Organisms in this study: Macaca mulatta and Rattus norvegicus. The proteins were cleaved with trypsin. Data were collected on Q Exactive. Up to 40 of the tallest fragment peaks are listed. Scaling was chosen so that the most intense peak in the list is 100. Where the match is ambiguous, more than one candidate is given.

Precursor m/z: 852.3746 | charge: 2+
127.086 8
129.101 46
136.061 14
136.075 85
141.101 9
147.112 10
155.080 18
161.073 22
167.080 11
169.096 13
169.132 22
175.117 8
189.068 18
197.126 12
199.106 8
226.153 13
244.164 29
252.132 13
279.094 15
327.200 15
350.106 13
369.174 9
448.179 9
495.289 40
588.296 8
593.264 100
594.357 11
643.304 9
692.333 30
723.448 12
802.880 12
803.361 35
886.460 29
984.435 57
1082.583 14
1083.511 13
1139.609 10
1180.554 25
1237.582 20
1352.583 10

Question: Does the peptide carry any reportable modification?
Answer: Yes, phosphorylation on T13.

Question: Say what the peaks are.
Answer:
* 147.11 = y1
* 244.16 = y2
* 593.26 = y5
* 692.33 = y6
* 984.44 = y8
* 1083.51 = y9
* 1180.55 = y10
* 1237.58 = y11
* 189.07 = b2
* 129.10 = y1-H2O
* 226.15 = y2-H2O
* 327.20 = y3-H3PO4
* 495.29 = y5-H3PO4
* 594.36 = y6-H3PO4
* 803.36 = y7-H2O
* 886.46 = y8-H3PO4
* 1082.58 = y10-H3PO4
* 1139.61 = y11-H3PO4
* 161.07 = a2
* 127.09 = internal-GP-CO
* 141.10 = internal-PA-CO
* 155.08 = internal-GP
* 169.10 = internal-PA
* 169.13 = internal-PV-CO
* 197.13 = internal-PV
* 279.09 = internal-YD
* 350.11 = internal-PAT[Phospho]
* 369.17 = internal-DGPV
* 588.30 = internal-PVYEV
* 136.08 = imm(Y)

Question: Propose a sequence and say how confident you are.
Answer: GMYDGPVYEVPAT[Phospho]PK (prob. 99%)

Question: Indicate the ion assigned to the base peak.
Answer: Ion y5 is the peak at m/z 593.264: the last 5 residues (PATPK), charge 1+.

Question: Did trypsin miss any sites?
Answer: Zero.

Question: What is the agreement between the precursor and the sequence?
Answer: Calc. m/z 852.3730, error +1.9 ppm.